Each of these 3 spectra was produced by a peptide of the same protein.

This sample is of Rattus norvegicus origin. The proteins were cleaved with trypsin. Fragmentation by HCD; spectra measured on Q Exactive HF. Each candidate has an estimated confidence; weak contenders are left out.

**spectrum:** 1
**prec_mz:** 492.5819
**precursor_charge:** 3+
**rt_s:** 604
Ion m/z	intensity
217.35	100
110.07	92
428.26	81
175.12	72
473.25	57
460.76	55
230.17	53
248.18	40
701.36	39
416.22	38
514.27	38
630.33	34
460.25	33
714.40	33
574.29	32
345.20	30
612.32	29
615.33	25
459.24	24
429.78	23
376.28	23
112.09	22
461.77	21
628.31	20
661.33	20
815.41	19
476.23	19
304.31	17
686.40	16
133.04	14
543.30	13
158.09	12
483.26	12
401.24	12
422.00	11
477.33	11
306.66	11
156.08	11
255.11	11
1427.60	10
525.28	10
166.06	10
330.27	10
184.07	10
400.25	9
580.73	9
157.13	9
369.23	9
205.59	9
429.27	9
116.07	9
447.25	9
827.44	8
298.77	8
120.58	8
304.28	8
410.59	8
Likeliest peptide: [+229.1629]-DPTSANSTGPSGR 99%
Fragment assignments: 112.09 immonium R-NH3, 158.09 y1-NH3, 175.12 y1, 230.17 cleaved tag, 345.20 b1, 416.22 y4, 473.25 y5, 525.28 b3-H2O, 543.30 b3, 574.29 y6, 612.32 b4-H2O, 630.33 b4, 661.33 y7, 701.36 b5, 815.41 b6

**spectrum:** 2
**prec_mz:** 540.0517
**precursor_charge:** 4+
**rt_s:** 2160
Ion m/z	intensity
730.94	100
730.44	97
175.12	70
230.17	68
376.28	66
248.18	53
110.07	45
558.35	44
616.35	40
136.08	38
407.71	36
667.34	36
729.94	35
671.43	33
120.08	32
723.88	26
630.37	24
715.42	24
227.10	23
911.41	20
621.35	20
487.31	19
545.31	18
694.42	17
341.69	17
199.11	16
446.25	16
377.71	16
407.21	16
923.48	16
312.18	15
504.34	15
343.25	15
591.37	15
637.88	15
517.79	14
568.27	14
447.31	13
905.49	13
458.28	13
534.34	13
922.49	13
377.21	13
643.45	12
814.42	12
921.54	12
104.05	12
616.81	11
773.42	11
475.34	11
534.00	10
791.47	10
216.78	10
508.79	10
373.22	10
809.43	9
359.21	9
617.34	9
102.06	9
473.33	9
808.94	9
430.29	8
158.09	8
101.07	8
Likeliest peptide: [+229.1629]-SIGALPEPEPSASTSQK[+229.1629] 99%
Fragment assignments: 101.07 immonium Q, 102.06 immonium E, 230.17 cleaved tag, 376.28 y1, 430.29 b2, 487.31 b3, 504.34 y2, 517.79 y8(2+), 558.35 b4, 591.37 y3, 671.43 b5

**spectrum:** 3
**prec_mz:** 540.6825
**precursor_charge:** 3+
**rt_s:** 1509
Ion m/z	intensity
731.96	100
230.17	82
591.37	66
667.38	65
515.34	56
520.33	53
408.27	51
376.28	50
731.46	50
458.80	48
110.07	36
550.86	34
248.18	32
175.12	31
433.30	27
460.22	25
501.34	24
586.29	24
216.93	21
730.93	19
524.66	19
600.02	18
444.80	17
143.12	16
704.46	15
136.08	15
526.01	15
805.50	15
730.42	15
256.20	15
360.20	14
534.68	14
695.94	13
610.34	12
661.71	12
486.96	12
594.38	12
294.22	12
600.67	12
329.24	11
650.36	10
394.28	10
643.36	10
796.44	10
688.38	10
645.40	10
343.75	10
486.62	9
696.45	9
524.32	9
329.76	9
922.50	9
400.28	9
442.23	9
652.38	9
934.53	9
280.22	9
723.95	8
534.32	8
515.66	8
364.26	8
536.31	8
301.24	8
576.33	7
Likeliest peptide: [+229.1629]-K[+229.1629]VETIASGK[+229.1629] 99%
Fragment assignments: 230.17 cleaved tag, 294.22 b1(2+), 343.75 b2(2+), 376.28 y1, 408.27 b3(2+), 433.30 y2, 458.80 b4(2+), 515.34 b5(2+), 520.33 y3, 534.68 parent-H2O(3+), 550.86 b6(2+), 591.37 y4, 594.38 b7(2+), 704.46 y5, 805.50 y6, 934.53 y7

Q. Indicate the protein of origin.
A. G protein-regulated inducer of neurite outgrowth 1 (Gprin1, A0A8I6AJM0).

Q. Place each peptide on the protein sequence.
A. KVETIASGK (187-195), DPTSANSTGPSGR (330-342), SIGALPEPEPSASTSQK (649-665).

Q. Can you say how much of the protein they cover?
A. They cover 39 of 914 residues (4%).